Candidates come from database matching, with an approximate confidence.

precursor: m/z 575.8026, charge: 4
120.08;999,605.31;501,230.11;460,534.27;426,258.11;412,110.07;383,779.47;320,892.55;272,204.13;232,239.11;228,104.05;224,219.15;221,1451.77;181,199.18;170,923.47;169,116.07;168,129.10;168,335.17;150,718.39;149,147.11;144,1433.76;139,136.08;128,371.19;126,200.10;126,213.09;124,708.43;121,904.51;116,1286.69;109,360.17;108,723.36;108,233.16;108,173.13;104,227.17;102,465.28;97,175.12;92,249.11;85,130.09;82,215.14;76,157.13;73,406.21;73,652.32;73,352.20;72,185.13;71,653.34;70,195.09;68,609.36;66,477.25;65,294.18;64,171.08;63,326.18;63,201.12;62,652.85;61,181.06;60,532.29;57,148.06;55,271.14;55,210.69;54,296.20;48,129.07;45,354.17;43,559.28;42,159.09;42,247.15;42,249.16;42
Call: HTIIPDRIEAGTFMIAGAAMGK (very strong)
PTMs: none; Calculated mass: 2299.1817 Da; Precursor mass error: -0.2 ppm; From protein: UDP-N-acetylglucosamine 1-carboxyvinyltransferase 2 (murAB, P19670); Location: 226-247; Organism: Bacillus subtilis; Precursor neutral mass: 2299.181 Da
Fragment assignments:
* 120.08 = imm(F)
* 605.31 = y7
* 230.11 = internal AGT
* 534.27 = y6
* 258.11 = internal EAG
* 110.07 = imm(H)
* 204.13 = y2
* 239.11 = b2
* 104.05 = imm(M)
* 1451.77 = b13
* 199.18 = internal II-CO
* 129.10 = y1-H2O
* 335.17 = y3
* 718.39 = y8
* 147.11 = y1
* 1433.76 = b13-H2O
* 371.19 = internal IEAG
* 200.10 = internal AGA
* 213.09 = internal PD
* 1286.69 = b12-H2O
* 227.17 = internal II
* 465.28 = b4
* 130.09 = y1-NH3
* 215.14 = internal TI
* 157.13 = internal IA-CO
* 406.21 = y4
* 352.20 = b3
* 185.13 = internal IA
* 477.25 = y5
* 652.85 = b12++
* 271.14 = internal AGAA
* 129.07 = internal AG

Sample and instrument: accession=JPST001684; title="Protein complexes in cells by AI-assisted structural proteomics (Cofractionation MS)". Species: Bacillus subtilis subsp. subtilis str. 168. Experimental condition: strain: 168. The peptides result from digestion with trypsin. Source instrument: Q Exactive.